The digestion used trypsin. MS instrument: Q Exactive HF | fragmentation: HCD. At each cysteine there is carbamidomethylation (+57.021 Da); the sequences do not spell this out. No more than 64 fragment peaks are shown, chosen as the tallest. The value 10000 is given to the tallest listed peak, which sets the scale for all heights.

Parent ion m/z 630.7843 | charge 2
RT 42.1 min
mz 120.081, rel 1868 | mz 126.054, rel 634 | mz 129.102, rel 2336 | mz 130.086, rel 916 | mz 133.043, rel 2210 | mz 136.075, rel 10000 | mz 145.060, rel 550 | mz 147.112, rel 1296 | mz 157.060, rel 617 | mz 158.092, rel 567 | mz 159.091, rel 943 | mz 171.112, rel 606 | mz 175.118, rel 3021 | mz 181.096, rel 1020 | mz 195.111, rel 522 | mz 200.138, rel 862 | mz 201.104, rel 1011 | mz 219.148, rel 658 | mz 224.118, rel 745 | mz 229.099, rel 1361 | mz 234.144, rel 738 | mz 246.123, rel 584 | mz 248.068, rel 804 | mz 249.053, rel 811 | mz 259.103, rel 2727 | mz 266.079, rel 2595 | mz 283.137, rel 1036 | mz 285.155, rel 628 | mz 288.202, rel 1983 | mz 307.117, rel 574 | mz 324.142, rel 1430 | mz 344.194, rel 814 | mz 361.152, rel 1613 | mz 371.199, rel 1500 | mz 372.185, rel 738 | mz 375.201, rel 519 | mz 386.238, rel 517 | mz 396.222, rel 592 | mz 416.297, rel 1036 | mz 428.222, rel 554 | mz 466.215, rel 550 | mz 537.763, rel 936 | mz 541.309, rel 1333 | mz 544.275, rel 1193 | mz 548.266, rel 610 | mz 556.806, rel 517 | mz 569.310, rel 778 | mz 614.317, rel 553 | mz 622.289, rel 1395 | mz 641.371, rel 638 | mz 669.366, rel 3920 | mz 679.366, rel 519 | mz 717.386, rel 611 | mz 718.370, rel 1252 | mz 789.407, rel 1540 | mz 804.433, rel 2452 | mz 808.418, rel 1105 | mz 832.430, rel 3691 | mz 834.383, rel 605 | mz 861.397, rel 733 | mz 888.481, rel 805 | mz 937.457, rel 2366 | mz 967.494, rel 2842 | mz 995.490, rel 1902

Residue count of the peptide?
Its length is 10 residues.

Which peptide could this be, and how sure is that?
RVDGLQYYCS (confidence 99%)

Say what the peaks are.
ion	m/z
y2	266.079
b3	371.199
b4	428.222
b5	541.309
b6	669.366
b7	832.430
b8	995.490
y2-H2O	248.068
a6	641.371
a7	804.433
a8	967.494
immonium C(cam)	133.043
immonium Y	136.075

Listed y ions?
y2.

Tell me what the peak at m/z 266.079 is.
The peak at m/z 266.079 is the ion y2, which here means the last 2 residues (CS), charge 1+.

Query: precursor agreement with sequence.
-5.1 ppm, based on a calculated m/z of 630.7875.

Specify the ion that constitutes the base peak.
m/z 136.075, ion immonium Y, the immonium ion of tyrosine.